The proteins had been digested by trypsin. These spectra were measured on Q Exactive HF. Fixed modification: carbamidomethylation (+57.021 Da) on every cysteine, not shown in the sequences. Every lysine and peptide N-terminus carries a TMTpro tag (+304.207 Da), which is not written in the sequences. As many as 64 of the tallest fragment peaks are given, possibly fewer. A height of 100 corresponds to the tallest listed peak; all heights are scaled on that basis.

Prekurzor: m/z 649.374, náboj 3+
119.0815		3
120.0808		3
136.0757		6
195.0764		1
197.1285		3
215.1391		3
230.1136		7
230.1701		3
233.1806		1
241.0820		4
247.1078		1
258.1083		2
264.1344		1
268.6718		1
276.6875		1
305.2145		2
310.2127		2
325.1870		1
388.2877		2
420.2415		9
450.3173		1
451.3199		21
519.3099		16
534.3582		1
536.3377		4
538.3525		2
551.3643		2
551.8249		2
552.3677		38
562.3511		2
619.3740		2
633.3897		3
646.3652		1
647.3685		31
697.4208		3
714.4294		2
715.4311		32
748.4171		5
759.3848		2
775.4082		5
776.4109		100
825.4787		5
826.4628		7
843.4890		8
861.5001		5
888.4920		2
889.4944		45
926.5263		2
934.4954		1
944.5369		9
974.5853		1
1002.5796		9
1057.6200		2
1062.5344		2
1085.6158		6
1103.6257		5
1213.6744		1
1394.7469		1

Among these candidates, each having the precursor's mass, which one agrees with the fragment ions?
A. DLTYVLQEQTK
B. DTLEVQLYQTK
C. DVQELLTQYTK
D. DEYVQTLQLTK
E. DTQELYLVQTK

Answer: C
Counting the matched b and y ions gives 5 for A, 7 for B, 15 for C, 5 for D and 5 for E.

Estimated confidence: firm, 99%
Peak identities: {"776.4109": "b4", "889.4944": "b5", "552.3677": "y2", "715.4311": "y3", "647.3685": "b3", "451.3199": "y1", "519.3099": "b2", "1002.5796": "b6", "420.2415": "b1", "944.5369": "y5", "843.4890": "y4", "826.4628": "y4-NH3", "230.1136": "int. TQ", "1085.6158": "b7-H2O", "136.0757": "Y immonium", "748.4171": "a4", "1103.6257": "b7", "861.5001": "a5", "825.4787": "y4-H2O", "697.4208": "y3-H2O", "215.1391": "int. LT", "197.1285": "int. LT-H2O", "305.2145": "whole tag", "258.1083": "int. QE", "1057.6200": "y6", "759.3848": "b4-NH3", "926.5263": "y5-H2O", "619.3740": "a3", "1213.6744": "b8-H2O", "1394.7469": "b9", "974.5853": "a6", "276.6875": "y2^2+", "534.3582": "y2-H2O"}